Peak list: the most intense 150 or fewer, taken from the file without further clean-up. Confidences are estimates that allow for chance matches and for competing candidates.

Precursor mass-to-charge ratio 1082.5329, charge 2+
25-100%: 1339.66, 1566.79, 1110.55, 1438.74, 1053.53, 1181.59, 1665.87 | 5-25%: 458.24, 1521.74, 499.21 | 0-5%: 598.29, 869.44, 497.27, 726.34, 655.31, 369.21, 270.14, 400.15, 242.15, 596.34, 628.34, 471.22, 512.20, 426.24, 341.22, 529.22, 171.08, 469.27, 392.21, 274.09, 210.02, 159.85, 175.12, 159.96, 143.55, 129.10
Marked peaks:
1438.74  y13
1566.79  y14 +Q
1665.87  y15 +V
499.21  b5
598.29  b6 +V
726.34  b7 +Q
1181.59  b11
129.10  y1-H2O
471.22  a5
Candidate: GQPDTVQDALRFTM(+15.99)DVIGGK, uncertain, 40%
Observed mass: 2163.051 Da

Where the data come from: The biological source of the sample is Homo sapiens. Sample details: clinical group: ovarian cancer metastasis; extract: ECM enrichment, urea solubilization, trypsin digest. Protease: trypsin. These spectra were measured on Q Exactive.